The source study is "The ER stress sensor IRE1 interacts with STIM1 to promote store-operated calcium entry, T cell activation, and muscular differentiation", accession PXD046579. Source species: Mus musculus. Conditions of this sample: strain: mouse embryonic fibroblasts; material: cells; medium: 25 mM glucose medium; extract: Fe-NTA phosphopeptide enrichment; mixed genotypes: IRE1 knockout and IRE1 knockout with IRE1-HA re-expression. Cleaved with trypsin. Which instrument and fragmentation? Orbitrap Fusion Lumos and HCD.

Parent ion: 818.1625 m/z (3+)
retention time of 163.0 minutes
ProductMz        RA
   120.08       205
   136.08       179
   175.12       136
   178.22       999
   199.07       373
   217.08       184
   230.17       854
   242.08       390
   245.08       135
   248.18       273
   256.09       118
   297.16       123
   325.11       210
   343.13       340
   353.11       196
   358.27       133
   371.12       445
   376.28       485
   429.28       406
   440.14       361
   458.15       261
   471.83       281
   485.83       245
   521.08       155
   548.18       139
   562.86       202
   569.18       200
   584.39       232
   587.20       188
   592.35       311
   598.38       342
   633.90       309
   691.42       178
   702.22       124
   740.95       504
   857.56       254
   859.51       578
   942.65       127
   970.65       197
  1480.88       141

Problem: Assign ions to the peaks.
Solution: cleaved tag 230.17, internal PGAA 297.16, y(1)-H2O 358.27, y(1) 376.28, b(4)++ 429.28, b(5)++ 485.83, b(7)++ 562.86, y(3) 592.35, b(8)++ 598.38, b(9)++ 633.90, y(4) 691.42, b(11)++ 740.95, b(4) 857.56, y(6) 859.51, a(5) 942.65, b(5) 970.65, b(11) 1480.88

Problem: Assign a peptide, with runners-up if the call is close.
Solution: [TMT6plex]-K[TMT6plex]GVNLPGAAVDLPAVSEK[TMT6plex] (confidence 0.99)